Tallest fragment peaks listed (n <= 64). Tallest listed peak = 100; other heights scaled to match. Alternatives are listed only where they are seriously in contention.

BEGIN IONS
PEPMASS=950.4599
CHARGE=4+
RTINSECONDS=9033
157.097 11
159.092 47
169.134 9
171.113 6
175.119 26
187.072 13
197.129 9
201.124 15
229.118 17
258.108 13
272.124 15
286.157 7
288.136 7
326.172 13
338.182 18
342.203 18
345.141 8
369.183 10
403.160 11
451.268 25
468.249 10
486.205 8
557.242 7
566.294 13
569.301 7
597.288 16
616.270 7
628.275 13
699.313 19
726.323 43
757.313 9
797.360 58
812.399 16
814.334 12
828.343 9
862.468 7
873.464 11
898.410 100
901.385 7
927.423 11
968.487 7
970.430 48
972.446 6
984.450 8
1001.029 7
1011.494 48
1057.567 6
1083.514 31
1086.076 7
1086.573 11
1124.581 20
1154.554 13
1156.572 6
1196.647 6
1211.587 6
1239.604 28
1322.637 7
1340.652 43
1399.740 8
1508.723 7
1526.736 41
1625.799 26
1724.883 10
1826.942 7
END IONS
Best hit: GVDPVEC[Carbamidomethyl]AAAIAGESSTATWTVVWTDLLTAC[Carbamidomethyl]DLYR
Conf.: 0.99
Monoisotopic mass: 3797.7917 Da | Share of listed intensity explained: 81% | Backbone bonds with an ion: 22 of 34 | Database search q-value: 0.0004 | Precursor neutral mass: 3797.810 Da
Annotated peaks:
b2 157.097
imm. W 159.092
int(PV-CO) 169.134
y1 175.119
int(GE) 187.072
int(PV) 197.129
int(TV) 201.124
int(VE) 229.118
int(AGE) 258.108
b3 272.124
int(VW) 286.157
int(TW) 288.136
int(PVE) 326.172
y2 338.182
int(DLL) 342.203
int(AGES) 345.141
int(WTD) 403.160
y3 451.268
b5 468.249
int(PVEC[Carbamidomethyl]) 486.205
int(PVEC[Carbamidomethyl]A) 557.242
y4 566.294
b6 597.288
int(PVEC[Carbamidomethyl]AA) 628.275
y5 726.323
b7 757.313
y6 797.360
y7 898.410
b10 970.430
y8 1011.494
b11 1083.514
y9 1124.581
b12 1154.554
y10 1239.604
y11-H2O 1322.637
y11 1340.652
y12-H2O 1508.723
y12 1526.736
y13 1625.799
y14 1724.883

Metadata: Digestion enzyme: trypsin. Run on Q Exactive.